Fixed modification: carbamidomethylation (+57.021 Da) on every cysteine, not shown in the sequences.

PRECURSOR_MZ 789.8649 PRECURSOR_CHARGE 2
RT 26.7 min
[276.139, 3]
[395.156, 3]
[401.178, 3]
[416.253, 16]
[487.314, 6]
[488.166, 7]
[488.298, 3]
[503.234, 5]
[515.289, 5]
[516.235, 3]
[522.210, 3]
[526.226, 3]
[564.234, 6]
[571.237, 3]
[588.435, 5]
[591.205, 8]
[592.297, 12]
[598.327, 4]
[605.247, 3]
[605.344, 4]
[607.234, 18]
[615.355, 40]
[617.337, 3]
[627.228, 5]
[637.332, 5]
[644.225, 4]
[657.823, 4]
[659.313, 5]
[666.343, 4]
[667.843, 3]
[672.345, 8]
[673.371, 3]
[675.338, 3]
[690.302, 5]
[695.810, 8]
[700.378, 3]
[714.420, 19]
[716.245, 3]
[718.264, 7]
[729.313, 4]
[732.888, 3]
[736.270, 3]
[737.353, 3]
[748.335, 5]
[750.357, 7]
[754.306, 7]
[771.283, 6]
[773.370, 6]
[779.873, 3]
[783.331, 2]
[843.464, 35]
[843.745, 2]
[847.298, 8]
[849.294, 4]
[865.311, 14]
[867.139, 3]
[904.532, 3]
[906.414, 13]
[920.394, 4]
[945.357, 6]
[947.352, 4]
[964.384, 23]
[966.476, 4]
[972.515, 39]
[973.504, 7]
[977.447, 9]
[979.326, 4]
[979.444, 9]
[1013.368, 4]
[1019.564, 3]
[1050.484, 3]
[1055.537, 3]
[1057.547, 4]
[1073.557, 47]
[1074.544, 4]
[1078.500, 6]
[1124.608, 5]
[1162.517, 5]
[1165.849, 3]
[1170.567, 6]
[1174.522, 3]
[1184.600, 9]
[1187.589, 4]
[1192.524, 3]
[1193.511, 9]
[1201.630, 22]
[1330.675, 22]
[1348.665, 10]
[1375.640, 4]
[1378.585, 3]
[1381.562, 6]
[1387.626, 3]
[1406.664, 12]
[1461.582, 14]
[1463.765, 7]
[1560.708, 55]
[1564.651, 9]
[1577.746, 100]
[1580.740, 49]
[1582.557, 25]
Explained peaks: 416.253 y3 +QLR; 615.355 y5 +QA; 714.420 y6 +V; 843.464 y7 +E; 972.515 y8 +E; 1073.557 y9 +T; 1201.630 y10 +Q; 1348.665 y11 +F; 607.234 b5; 736.270 b6 +E; 865.311 b7 +E; 964.384 b8 +V; 598.327 y5-NH3; 1055.537 y9-H2O; 1184.600 y10-NH3; 592.297 y10-H2O++; 1330.675 y11-H2O; 666.343 y11-NH3++; 488.166 b4-H2O; 718.264 b6-H2O; 847.298 b7-H2O; 947.352 b8-NH3; 1387.626 b12-NH3
Candidates:
1. DDFQTEEVQAQLR, 99%
Chemical formula: C66H103N19O26; Calculated mass: 1577.7322 Da; Matched intensity: 39%; Cleavages seen: 8 of 12; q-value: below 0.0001; Protein: Ankyrin repeat protein (PDIGIT_LOCUS948, A0A9W4U2M8); Protein positions: 192-204; Neutral mass: 1577.715 Da

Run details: Organism: Periconia digitata. The sample: strain: Y3 (CNCM I-4278); material: mycelium. For digestion, trypsin was used. Spectra were acquired on timsTOF Pro.